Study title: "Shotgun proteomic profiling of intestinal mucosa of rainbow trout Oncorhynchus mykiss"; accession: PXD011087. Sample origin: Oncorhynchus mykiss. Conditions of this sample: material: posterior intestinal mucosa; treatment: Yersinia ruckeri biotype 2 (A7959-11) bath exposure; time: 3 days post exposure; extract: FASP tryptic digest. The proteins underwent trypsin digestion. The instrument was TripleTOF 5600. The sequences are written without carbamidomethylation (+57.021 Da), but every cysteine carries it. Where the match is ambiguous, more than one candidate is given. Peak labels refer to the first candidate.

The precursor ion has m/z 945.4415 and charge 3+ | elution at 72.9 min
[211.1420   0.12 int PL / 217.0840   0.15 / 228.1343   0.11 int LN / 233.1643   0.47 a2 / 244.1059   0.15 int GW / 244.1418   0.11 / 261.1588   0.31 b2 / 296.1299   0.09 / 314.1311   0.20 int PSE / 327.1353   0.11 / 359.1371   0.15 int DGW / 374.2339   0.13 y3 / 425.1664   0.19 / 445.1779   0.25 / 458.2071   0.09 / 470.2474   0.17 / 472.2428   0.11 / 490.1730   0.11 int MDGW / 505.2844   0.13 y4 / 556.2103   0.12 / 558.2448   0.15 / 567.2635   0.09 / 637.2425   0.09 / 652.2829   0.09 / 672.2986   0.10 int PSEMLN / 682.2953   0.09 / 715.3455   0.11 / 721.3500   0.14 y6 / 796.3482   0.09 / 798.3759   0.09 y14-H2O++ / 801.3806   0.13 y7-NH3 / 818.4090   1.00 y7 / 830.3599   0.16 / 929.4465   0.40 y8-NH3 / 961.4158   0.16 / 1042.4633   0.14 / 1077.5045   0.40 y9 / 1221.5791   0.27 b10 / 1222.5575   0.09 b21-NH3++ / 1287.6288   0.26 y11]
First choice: FIMDGWVEKDPDNPLMQPSEMLNK
Match confidence: 90%
PTMs: none
Molecular formula: C125H192N30O39S3
Precursor error: -3.5 ppm
Bond coverage: 8 of 23
Measured neutral mass: 2833.303 Da
Order not fixed by the main ion series: F1-I2, M3-D10, P11-N13, P14-L15, M16-Q17, S19-E20, L22-K24